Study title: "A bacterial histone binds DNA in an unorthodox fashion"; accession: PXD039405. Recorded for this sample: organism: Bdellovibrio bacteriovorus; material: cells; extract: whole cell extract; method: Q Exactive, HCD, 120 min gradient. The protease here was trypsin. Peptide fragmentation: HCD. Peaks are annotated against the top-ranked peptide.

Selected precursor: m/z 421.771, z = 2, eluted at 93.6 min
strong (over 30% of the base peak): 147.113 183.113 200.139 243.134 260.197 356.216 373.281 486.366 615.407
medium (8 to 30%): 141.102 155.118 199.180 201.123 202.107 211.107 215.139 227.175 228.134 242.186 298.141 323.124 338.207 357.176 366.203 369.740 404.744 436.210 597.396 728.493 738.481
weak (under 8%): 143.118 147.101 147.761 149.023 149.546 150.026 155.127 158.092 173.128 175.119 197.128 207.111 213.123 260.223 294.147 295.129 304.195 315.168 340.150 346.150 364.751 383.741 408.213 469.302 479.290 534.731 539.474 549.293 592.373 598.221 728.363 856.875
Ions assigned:
- 147.113: y1 +K
- 260.197: y2 +L
- 373.281: y3 +I
- 486.366: y4 +I
- 615.407: y5 +E
- 728.493: y6 +L
- 364.751: y6 2+
- 228.134: b2 +NL
- 357.176: b3 +E
- 242.186: y2-H2O
- 597.396: y5-H2O
- 211.107: b2-NH3
- 340.150: b3-NH3
- 200.139: a2
- 199.180: internal II-CO
- 215.139: internal LE-CO
- 227.175: internal II
- 243.134: internal LE
- 338.207: internal LEI-H2O
- 356.216: internal LEI
- 469.302: internal LEII
Best candidate: NLEIILK
Estimated confidence: 99%
Other possibilities: n/a
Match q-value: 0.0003; Taxon: Bdellovibrio bacteriovorus; Neutral mass: 841.527 Da